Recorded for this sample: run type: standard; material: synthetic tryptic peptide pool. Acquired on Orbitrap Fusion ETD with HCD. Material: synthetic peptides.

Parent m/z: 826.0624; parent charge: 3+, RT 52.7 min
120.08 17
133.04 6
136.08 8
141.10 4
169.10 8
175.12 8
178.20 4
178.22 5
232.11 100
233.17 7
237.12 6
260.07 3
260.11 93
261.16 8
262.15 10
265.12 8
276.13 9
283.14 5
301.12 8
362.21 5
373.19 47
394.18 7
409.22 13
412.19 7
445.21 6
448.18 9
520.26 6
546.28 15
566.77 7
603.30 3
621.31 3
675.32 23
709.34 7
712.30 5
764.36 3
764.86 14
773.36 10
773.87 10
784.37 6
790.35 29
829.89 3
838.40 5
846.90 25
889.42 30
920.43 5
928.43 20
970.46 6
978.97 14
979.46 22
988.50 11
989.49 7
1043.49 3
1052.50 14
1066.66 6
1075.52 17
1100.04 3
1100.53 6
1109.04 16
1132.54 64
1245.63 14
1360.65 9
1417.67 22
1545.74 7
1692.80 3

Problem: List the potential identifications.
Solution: C[Carbamidomethyl]VLFTYFQGDIGSVVDEHFSR
Match confidence: high

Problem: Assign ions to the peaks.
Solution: {"232.11": "a2", "260.11": "b2", "1132.54": "y10", "373.19": "b3", "889.42": "y7", "790.35": "y6", "846.90": "y15++", "675.32": "y5", "1417.67": "y13", "979.46": "y17++ isotope", "928.43": "y16++", "1075.52": "y9", "120.08": "Imm-F", "1109.04": "y19++", "546.28": "y4", "1052.50": "y18++", "1245.63": "y11", "764.86": "y14-NH3++", "978.97": "y17++", "409.22": "y3", "988.50": "y8", "773.87": "y14++ isotope", "262.15": "y2", "773.36": "y14++", "448.18": "int(FQGD)", "276.13": "int(FQ)", "1360.65": "y12", "136.08": "Imm-Y", "265.12": "int(TY)", "301.12": "int(QGD)", "261.16": "int(LF)", "175.12": "y1", "412.19": "int(FTY)", "394.18": "int(FTY-H2O)", "1545.74": "y14", "989.49": "y8 isotope", "233.17": "int(LF-CO)", "566.77": "y10++", "709.34": "y13++", "784.37": "b6", "1100.53": "y19-NH3++", "445.21": "y7++", "520.26": "b4", "237.12": "int(TY-CO)", "133.04": "a1", "362.21": "int(LFT)", "603.30": "b5-H2O", "764.36": "y14-H2O++", "1043.49": "y18-H2O++", "1100.04": "y19-H2O++", "621.31": "b5", "1692.80": "y15"}

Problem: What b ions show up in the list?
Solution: b2, b3, b4, b5 and b6.

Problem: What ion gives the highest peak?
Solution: The peak at m/z 232.11 is a2: the first 2 residues (CV), charge 1+, minus CO.

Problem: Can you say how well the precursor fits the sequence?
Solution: Error in ppm: +5.0 (calculated m/z 826.0582).